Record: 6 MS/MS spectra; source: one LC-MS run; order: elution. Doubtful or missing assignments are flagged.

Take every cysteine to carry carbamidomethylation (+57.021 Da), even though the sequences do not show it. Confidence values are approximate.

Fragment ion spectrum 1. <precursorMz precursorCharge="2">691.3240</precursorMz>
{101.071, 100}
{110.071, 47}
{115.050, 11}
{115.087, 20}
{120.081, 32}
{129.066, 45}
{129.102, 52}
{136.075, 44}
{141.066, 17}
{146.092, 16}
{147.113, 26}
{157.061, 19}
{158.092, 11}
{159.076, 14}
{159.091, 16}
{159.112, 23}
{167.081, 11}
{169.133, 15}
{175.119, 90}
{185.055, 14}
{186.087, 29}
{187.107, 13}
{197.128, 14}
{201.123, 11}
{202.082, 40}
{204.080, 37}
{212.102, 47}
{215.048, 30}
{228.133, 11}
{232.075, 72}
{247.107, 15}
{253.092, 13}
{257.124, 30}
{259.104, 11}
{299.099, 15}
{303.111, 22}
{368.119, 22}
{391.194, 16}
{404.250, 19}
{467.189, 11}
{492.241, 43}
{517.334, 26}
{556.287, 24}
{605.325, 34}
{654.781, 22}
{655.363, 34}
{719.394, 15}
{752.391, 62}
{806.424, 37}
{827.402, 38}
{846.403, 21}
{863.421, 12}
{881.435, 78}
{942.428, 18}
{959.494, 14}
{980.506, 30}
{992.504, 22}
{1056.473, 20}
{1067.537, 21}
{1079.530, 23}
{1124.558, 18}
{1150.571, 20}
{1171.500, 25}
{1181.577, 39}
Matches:
1) ACASWSSDLGTVK: very strong
Protein: Uncharacterized protein (PHATRDRAFT_44343, B7FTS5) | Species: Phaeodactylum tricornutum
Fragment ions:
y1 147.113
y4 404.250
y5 517.334
y7 719.394
y8 806.424
y9 992.504
y10 1079.530
y11 1150.571
b2 232.075
b3 303.111
y1-H2O 129.102
a2 204.080
W immonium 159.091

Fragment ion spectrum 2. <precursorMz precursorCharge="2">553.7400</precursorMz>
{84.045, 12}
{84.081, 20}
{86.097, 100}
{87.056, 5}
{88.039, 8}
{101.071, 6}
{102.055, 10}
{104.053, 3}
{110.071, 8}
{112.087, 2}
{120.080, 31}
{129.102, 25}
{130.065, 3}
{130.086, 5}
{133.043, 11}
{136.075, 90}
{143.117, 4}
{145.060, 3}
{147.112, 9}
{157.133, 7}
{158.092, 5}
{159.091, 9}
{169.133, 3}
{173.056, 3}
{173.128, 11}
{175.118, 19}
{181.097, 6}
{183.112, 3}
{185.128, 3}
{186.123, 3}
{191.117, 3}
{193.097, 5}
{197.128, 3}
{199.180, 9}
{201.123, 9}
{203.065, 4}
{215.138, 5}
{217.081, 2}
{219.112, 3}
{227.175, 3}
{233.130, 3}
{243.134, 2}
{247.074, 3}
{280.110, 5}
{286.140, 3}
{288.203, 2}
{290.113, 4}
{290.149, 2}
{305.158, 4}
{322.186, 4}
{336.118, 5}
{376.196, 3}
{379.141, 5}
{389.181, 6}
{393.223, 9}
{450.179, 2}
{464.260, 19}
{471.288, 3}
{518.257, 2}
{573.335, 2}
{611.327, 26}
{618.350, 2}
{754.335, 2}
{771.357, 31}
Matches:
1) DGYCFAAFR: very strong
Protein: Fungal lipase-type domain-containing protein (PHATRDRAFT_47650, B7G4E7) | Species: Phaeodactylum tricornutum
Fragment ions:
y1 175.118
y2 322.186
y3 393.223
y4 464.260
y5 611.327
y6 771.357
b2 173.056
b3 336.118
y1-NH3 158.092
y2-NH3 305.158
y3-NH3 376.196
y6-NH3 754.335
a1 88.039
a2 145.060
internal FA-CO 191.117
internal FA 219.112
internal FAA 290.149
internal CFA 379.141
internal CFAA 450.179
R-NH3 immonium 112.087
F immonium 120.080
C(cam) immonium 133.043
Y immonium 136.075

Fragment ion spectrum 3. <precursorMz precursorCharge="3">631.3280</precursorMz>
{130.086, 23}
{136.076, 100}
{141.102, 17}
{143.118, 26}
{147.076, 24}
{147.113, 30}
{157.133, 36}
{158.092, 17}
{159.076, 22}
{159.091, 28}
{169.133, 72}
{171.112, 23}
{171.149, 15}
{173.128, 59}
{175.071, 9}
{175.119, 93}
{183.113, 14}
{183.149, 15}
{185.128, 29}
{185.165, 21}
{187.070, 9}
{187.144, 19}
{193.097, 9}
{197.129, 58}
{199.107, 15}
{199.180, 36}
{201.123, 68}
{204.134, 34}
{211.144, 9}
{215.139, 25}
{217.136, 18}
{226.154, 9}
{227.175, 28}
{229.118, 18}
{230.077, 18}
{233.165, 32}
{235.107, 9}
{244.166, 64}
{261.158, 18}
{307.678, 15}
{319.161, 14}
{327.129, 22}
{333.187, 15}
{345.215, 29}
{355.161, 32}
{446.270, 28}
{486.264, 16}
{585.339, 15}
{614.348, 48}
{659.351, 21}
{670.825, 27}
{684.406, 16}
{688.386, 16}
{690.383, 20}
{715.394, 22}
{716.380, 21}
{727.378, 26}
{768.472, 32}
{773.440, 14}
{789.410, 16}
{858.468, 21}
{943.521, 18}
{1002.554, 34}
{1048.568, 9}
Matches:
1) SSTSVCLTLDLTPEQIK: strong
Protein: phosphoserine transaminase (PTTT1_LOCUS269, A0A8J9WZU8) | Species: Phaeodactylum tricornutum
Fragment ions:
y1 147.113
y5 614.348
y5(2+) 307.678
y6 715.394
y8 943.521
b2 175.071
y1-NH3 130.086
a2 147.076

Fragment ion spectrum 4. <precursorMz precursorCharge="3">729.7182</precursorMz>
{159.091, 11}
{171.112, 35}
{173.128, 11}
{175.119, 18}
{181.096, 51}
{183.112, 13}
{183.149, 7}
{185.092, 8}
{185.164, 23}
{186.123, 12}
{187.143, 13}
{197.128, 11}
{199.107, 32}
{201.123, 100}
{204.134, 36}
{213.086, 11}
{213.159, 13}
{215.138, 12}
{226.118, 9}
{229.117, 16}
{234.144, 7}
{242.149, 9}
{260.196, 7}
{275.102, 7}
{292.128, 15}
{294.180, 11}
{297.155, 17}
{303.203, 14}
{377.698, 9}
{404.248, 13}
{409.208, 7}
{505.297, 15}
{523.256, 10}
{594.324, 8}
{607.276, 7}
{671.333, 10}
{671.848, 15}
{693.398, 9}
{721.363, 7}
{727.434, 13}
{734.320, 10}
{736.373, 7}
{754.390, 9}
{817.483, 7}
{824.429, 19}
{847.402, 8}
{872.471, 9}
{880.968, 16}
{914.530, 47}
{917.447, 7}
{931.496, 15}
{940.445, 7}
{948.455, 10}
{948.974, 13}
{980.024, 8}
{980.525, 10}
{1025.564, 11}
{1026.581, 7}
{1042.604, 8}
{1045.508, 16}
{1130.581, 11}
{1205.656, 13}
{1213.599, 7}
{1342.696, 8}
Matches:
1) DLPTLGFTHYQPAQLTTVGK: very strong
Protein: Adenylosuccinate lyase (PTTT1_LOCUS28640, A0A8J9S8I6) | Species: Phaeodactylum tricornutum
Fragment ions:
y2 204.134
y3 303.203
y4 404.248
y5 505.297
y8 817.483
y9 914.530
y10 1042.604
y11 1205.656
y12 1342.696
y12(2+) 671.848
y15(2+) 824.429
y16(2+) 880.968
y17(2+) 931.496
y18(2+) 980.024
b2 229.117
b13(2+) 721.363
y2-H2O 186.123
y10-NH3 1025.564
y11-H2O(2+) 594.324
y16-NH3(2+) 872.471
b4-H2O 409.208
a2 201.123
internal LG 171.112
internal PT-H2O 181.096
internal TL-CO 187.143
internal TL-H2O 197.128
internal PT 199.107
internal TL 215.138
internal QP 226.118
internal QL 242.149
internal YQ 292.128
internal QPA 297.155
y18(2+) isotope 980.525

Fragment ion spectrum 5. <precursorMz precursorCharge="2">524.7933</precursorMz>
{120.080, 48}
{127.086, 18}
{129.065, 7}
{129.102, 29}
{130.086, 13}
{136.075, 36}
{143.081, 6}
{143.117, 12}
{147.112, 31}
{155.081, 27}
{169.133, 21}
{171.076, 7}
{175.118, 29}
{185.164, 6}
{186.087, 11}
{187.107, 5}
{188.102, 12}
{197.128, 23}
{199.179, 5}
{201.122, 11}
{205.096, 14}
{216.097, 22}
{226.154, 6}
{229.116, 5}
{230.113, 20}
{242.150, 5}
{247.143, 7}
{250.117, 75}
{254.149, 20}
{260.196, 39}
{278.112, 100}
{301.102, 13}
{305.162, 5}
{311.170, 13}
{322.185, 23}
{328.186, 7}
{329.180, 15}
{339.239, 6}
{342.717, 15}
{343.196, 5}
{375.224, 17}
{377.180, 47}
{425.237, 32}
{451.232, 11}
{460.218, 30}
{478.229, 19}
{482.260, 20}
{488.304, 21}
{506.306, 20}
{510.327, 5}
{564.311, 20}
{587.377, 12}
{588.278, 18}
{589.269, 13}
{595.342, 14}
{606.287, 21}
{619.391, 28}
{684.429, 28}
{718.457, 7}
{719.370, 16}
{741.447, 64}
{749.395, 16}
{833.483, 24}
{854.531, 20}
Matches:
1) NTDVLALFR: very strong
Protein: Ribulose bisphosphate carboxylase large chain (rbcL, Q9TK52) | Species: Phaeodactylum tricornutum
Fragment ions:
y1 175.118
y2 322.185
y4 506.306
y5 619.391
y6 718.457
y7 833.483
b2 216.097
y2-NH3 305.162
a2 188.102
F immonium 120.080

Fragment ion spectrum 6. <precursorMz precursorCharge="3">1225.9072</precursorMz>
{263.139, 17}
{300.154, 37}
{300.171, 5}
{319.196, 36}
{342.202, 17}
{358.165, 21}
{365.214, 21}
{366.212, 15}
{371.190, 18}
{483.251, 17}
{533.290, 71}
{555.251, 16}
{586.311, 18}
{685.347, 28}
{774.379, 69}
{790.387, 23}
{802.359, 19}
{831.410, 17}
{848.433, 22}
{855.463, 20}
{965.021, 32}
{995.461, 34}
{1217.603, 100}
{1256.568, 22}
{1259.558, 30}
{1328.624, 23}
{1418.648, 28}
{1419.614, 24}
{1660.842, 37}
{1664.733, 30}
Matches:
1) ADIASNLGCDELILLDEVAGTSYEDYESVDVTAK: weak
Fragment ions:
y3 319.196
y5 533.290
y8 848.433
b3 300.154
b4 371.190
b7 685.347
b12 1259.558
y8-NH3 831.410
y10-NH3(2+) 555.251
internal LLD 342.202

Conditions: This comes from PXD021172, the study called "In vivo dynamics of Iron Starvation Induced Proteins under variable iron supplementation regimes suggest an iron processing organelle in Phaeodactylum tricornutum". Taxonomy: Phaeodactylum tricornutum. The digestion used trypsin. The mass spectrometer was Q Exactive Plus.